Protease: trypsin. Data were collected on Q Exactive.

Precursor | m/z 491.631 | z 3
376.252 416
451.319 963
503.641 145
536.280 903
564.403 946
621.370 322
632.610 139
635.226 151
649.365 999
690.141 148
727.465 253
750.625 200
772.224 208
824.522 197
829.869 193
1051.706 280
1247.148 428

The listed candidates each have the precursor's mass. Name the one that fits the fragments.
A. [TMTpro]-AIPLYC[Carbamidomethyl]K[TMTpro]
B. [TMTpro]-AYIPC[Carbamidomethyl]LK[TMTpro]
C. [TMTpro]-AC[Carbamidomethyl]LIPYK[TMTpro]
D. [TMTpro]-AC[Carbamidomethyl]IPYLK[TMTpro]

Answer: D

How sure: confident
Identified fragments:
376.25	b1
451.32	y1
536.28	b2
564.40	y2
621.37	a3
649.37	b3
727.47	y3
824.52	y4